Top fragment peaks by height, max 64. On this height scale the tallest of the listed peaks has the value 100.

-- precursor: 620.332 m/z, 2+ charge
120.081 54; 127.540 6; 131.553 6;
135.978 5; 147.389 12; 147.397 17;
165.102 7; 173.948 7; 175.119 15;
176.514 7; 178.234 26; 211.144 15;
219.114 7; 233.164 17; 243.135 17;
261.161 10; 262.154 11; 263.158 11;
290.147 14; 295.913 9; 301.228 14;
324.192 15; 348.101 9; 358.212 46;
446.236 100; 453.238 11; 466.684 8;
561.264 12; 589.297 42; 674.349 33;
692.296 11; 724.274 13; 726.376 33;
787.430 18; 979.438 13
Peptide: [-17.0265]-QVLEILDPSSR, 99%
Bonds covered: 7 of 10; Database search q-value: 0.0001; Protein: DnaJ homolog subfamily C member 10 (LOC113497229, A0A7E5VWJ3); Taxon: Trichoplusia ni; Observed mass: 1238.649 Da; Residues the ladder does not order: Q1-L3, P8-S9
Annotation:
y1: 175.119
y2: 262.154
b3: 324.192
y4: 446.236
b4: 453.238
y5: 561.264
y6: 674.349
y7: 787.430

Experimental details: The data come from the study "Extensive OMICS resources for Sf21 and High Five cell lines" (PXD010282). Species listed for the study: Spodoptera frugiperda and Trichoplusia ni. Recorded for this sample: strain: High Five; material: cells; extract: tryptic peptides, high pH reversed-phase prefractionated; method: MaxQuant Andromeda peak list, HCD FTMS. Digestion enzyme: trypsin. Fragment m/z values are singly charged equivalents where a charge could be assigned, and as recorded otherwise.